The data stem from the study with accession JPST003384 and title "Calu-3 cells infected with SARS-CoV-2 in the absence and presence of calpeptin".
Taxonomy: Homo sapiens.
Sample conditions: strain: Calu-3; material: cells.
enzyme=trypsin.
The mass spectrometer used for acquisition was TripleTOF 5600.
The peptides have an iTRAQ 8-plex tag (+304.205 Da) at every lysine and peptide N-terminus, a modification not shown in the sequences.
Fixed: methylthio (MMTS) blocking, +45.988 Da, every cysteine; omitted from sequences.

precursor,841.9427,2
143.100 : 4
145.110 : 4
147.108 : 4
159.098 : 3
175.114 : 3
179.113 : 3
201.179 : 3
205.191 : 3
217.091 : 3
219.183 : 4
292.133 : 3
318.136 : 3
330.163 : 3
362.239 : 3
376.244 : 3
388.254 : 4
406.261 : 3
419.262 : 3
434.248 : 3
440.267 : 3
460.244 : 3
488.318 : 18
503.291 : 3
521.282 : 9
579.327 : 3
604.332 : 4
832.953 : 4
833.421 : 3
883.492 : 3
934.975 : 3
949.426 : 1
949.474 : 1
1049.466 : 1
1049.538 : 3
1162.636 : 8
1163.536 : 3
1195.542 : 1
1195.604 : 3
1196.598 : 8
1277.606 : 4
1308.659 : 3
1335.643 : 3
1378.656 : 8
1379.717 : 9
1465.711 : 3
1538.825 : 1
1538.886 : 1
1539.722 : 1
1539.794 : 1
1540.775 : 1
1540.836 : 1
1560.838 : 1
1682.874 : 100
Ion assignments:
488.318 → y(4)
1277.606 → y(11)
406.261 → b(1) +T
521.282 → b(2) +D
1195.542 → b(8)
1308.659 → b(9) +L
604.332 → b(3)-H2O
949.426 → b(6)-H2O
833.421 → parent-NH3++
1682.874 → parent
Top candidate: TDTESELDLISR
Est. probability: 90%
Alternative assignments: none found
Modifications: only the fixed ones | Formula: C63[13C]7H119N18[15N]O28 | Calculated mass: 1681.8677 Da | Matched intensity: 52% | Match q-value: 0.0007 | Protein: C-1-tetrahydrofolate synthase, cytoplasmic (MTHFD1, P11586) | Location: 761-772 | Taxon: Homo sapiens | Residues the ladder does not order: T3-D8, I10-R12